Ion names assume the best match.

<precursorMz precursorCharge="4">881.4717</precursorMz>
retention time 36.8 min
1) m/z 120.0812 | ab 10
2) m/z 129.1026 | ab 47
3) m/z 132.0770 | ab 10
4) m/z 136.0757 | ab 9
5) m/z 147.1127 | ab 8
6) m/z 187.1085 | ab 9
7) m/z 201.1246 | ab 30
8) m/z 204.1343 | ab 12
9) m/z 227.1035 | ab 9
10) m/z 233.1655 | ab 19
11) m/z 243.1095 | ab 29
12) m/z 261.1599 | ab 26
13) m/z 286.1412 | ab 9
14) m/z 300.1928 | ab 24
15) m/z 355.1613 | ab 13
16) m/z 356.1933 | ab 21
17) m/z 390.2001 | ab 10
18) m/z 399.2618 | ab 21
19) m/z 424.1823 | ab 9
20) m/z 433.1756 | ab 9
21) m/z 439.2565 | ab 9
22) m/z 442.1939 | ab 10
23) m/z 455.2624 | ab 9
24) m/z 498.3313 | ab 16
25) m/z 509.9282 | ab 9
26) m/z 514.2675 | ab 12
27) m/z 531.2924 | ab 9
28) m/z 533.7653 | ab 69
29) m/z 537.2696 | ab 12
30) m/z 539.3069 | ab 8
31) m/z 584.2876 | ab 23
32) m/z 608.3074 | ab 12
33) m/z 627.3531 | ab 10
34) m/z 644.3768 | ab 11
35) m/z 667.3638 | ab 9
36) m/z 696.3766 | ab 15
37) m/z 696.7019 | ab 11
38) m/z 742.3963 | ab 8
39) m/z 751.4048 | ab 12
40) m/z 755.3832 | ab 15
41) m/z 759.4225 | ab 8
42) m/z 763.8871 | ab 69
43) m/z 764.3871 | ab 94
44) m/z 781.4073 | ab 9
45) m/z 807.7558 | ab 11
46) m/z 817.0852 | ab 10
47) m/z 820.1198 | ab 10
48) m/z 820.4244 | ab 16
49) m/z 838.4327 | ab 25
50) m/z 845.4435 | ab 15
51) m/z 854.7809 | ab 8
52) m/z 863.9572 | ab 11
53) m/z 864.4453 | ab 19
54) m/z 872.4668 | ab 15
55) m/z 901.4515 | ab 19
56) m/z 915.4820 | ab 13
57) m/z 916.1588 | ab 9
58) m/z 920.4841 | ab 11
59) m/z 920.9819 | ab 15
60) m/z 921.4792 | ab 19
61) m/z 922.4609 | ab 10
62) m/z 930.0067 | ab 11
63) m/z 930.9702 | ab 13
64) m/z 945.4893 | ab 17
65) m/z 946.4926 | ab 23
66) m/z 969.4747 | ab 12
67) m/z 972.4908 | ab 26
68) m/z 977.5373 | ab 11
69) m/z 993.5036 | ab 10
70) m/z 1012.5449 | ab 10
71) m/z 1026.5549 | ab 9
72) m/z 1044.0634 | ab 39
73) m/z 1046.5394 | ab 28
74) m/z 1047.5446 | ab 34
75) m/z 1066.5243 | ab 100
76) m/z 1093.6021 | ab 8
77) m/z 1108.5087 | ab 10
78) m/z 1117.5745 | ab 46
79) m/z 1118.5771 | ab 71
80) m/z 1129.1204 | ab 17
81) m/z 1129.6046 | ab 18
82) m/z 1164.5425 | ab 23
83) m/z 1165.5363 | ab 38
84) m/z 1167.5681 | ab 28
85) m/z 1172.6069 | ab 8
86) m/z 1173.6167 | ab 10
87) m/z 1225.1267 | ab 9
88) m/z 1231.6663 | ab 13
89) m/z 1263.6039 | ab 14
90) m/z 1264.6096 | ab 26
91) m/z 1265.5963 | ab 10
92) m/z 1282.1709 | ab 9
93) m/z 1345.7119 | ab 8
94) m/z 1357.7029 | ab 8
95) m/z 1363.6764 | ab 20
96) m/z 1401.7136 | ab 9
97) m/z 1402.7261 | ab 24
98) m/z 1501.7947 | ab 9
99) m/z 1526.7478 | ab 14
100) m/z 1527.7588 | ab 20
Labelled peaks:
136.0757 Y immonium
201.1246 a2
243.1095 int NGA
286.1412 b3
433.1756 b4
439.2565 int PLID
533.7653 y11++
539.3069 y5
584.2876 y12++
667.3638 y7
696.3766 b19+++
764.3871 y8-NH3
781.4073 y8
838.4327 y9
930.0067 b17++
969.4747 y10
977.5373 b18-H2O++
1044.0634 b19++
1066.5243 y11
1093.6021 b20++
1129.1204 b21++
1167.5681 y12
1357.7029 b13
Assignment: DIGM(+15.99)LELAEKAGIKYPLIDVAVTPMGNGAGHAVR 0.90
Formula: C155H256N42O47S2 | Theoretical neutral mass: 3521.8374 Da | Explained intensity: 31% | Residues whose order the peaks leave open: D1-G3, L5-I13, K14-L17, I18-D19, G28-A29, G30-R34
Probable co-eluting peptide: LFVGNIATGEAAEDLIK (2+), giving y1 147.1127, b2 261.1599, b5 531.2924, b6 644.3768, y7 759.4225, y9 945.4893, y10 1046.5394, y11 1117.5745

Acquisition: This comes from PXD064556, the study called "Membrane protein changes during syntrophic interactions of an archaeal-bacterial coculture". Organisms in this study: Nitratidesulfovibrio vulgaris str. Hildenborough and Methanococcus maripaludis S2. Digest: trypsin. Spectra from Orbitrap Exploris 480, fragmentation method HCD.